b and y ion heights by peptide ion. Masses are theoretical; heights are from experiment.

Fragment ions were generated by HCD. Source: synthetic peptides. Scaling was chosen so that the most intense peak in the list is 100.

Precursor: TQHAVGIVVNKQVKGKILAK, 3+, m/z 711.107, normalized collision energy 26
147.11:13% (y1)
218.15:14% (y2)
230.11:33% (b2)
331.23:7% (y3)
367.17:41% (b3)
438.21:34% (b4)
444.32:4% (y4)
492.83:6% (y9++)
537.28:29% (b5)
556.88:6% (y10++)
594.30:4% (b6)
613.90:6% (y11++)
629.43:10% (y6)
638.36:6% (b12++)
663.43:9% (y12++)
687.90:8% (b13++)
707.38:13% (b7)
712.97:14% (y13++)
757.53:10% (y7)
769.51:6% (y14++)
798.02:81% (y15++)
806.45:11% (b8)
844.50:6% (b16++)
847.56:82% (y16++)
856.60:7% (y8)
883.07:100% (y17++)
901.04:5% (b17++)
905.52:6% (b9)
951.60:94% (y18++)
957.59:8% (b18++)
984.66:11% (y9)
993.10:5% (b19++)
1226.79:4% (y11)

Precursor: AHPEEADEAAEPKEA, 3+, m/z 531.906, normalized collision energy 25
209.10:33% (b2)
318.14:6% (b6++)
358.18:7% (y7++)
375.66:18% (b7++)
440.18:49% (b8++)
444.25:8% (y4)
475.70:26% (b9++)
564.24:26% (b5)
635.28:35% (b6)
644.33:43% (y6)
693.31:11% (y13++)
715.36:42% (y7)
750.31:61% (b7)
752.83:45% (b14++)
844.40:12% (y8)
879.35:100% (b8)
950.39:78% (b9)

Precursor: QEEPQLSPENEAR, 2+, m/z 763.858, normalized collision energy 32
175.12:5% (y1)
246.16:13% (y2)
258.11:23% (b2)
358.17:3% (y6++)
375.20:2% (y3)
387.15:28% (b3)
401.69:1% (y7++)
484.20:5% (b4)
489.24:9% (y4)
522.26:1% (y9++)
570.79:29% (y10++)
612.26:2% (b5)
618.28:2% (y5)
635.31:1% (y11++)
715.34:80% (y6)
725.35:2% (b6)
802.37:84% (y7)
812.38:2% (b7)
915.45:42% (y8)
1043.51:9% (y9)
1140.56:100% (y10)
1269.61:17% (y11)
1398.65:2% (y12)

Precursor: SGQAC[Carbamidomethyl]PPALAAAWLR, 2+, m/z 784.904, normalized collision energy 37
145.06:5% (b2)
175.12:8% (y1)
273.12:21% (b3)
288.20:2% (y2)
344.16:19% (b4)
474.28:2% (y3)
484.79:5% (y9++)
504.19:3% (b5)
533.31:15% (y10++)
545.32:3% (y4)
616.36:5% (y5)
687.39:9% (y6)
800.48:9% (y7)
871.51:6% (y8)
968.57:25% (y9)
1065.62:100% (y10)
1225.65:14% (y11)
1296.69:7% (y12)

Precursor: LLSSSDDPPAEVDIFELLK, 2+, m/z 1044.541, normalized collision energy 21
147.11:5% (y1)
227.18:8% (b2)
260.20:6% (y2)
314.21:8% (b3)
373.28:8% (y3)
401.24:3% (b4)
488.27:4% (b5)
502.32:6% (y4)
603.30:16% (b6)
649.39:12% (y5)
685.88:44% (y12++)
718.33:100% (b7)
762.48:4% (y6)
815.38:6% (b8)
844.42:2% (y15++)
877.50:11% (y7)
887.94:8% (y16++)
931.46:24% (y17++)
976.57:10% (y8)
983.47:7% (b10)
988.00:3% (y18++)
1105.61:11% (y9)
1112.51:5% (b11)
1176.65:3% (y10)
1211.58:4% (b12)
1273.70:17% (y11)
1370.76:97% (y12)
1439.69:4% (b14)
1485.78:13% (y13)
1600.81:6% (y14)
1687.84:4% (y15)

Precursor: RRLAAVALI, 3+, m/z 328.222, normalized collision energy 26
132.10:23% (y1)
157.11:1% (b2++)
245.19:1% (y2)
249.17:1% (b4++)
284.69:7% (b5++)
334.22:30% (b6++)
369.74:100% (b7++)
426.28:27% (b8++)
568.37:1% (b5)
667.44:7% (b6)
738.47:20% (b7)

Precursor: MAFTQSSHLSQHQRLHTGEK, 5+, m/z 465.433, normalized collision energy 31
147.11:60% (y1)
203.08:44% (b2)
276.16:9% (y2)
333.18:26% (y3)
350.15:3% (b3)
434.22:38% (y4)
478.59:4% (y12+++)
484.77:14% (y8++)
524.28:36% (y13+++)
553.29:39% (y14+++)
553.30:39% (y9++)
571.28:16% (y5)
582.30:59% (y15+++)
624.99:24% (y16+++)
658.67:100% (y17+++)
660.84:91% (y11++)
717.38:76% (y12++)
785.91:38% (y13++)
829.43:41% (y14++)
872.95:97% (y15++)
936.97:5% (y16++)
1105.59:5% (y9)

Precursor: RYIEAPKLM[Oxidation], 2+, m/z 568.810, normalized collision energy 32
166.05:41% (y1)
279.14:38% (y2)
281.65:1% (b4++)
317.17:3% (b5++)
320.17:2% (b2)
365.70:2% (b6++)
407.23:5% (y3)
429.75:4% (b7++)
433.26:4% (b3)
486.29:51% (b8++)
504.29:14% (y4)
562.30:37% (b4)
575.32:5% (y5)
633.34:100% (b5)
704.36:1% (y6)
730.39:7% (b6)
817.45:1% (y7)
858.48:57% (b7)
971.57:9% (b8)
980.51:1% (y8)

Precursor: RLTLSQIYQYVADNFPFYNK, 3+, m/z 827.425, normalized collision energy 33
147.11:11% (y1)
261.16:22% (y2)
406.75:21% (b7++)
424.22:20% (y3)
484.32:7% (b4)
488.28:11% (b8++)
552.31:12% (b9++)
633.85:25% (b10++)
668.34:81% (y5)
699.41:58% (b6)
812.50:100% (b7)
815.41:16% (y6)
906.97:12% (b15++)
929.45:14% (y7)
975.56:44% (b8)
1044.48:24% (y8)
1103.62:68% (b9)
1115.52:45% (y9)
1214.58:15% (y10)
1266.68:26% (b10)
1365.75:8% (b11)
1377.65:13% (y11)

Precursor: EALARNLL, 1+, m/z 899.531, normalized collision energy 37
201.09:100% (b2)
314.17:83% (b3)
385.21:32% (b4)
515.33:17% (y4)
541.31:65% (b5)
586.37:9% (y5)
655.35:42% (b6)
768.44:28% (b7)
770.49:46% (y7)

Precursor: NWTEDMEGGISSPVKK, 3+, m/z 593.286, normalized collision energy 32
147.11:18% (y1)
236.17:3% (y4++)
275.21:15% (y2)
279.68:1% (y5++)
301.13:31% (b2)
323.20:5% (y6++)
374.28:1% (y3)
379.74:3% (y7++)
402.18:5% (b3)
408.25:6% (y8++)
436.76:13% (y9++)
471.33:31% (y4)
501.28:6% (y10++)
531.22:1% (b4)
558.36:18% (y5)
566.81:14% (y11++)
624.32:28% (y12++)
645.39:72% (y6)
646.25:5% (b5)
688.84:30% (y13++)
739.36:100% (y14++)
758.48:10% (y7)
777.29:2% (b6)
815.50:15% (y8)
832.40:5% (y15++)
872.52:58% (y9)
906.33:1% (b7)
1001.56:25% (y10)
1020.37:2% (b9)
1132.60:8% (y11)
1247.63:14% (y12)

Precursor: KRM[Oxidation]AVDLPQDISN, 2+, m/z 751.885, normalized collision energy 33
133.06:13% (y1)
220.09:34% (y2)
285.20:2% (b2)
333.18:3% (y3)
359.19:3% (b6++)
415.73:8% (b7++)
448.20:1% (y4)
464.26:7% (b8++)
503.28:2% (b4)
528.29:13% (b9++)
576.26:1% (y5)
585.80:100% (b10++)
602.34:9% (b5)
642.34:13% (b11++)
673.32:18% (y6)
685.86:6% (b12++)
717.37:41% (b6)
786.40:4% (y7)
830.46:45% (b7)
927.51:1% (b8)
1055.57:4% (b9)
1170.59:10% (b10)
1283.68:2% (b11)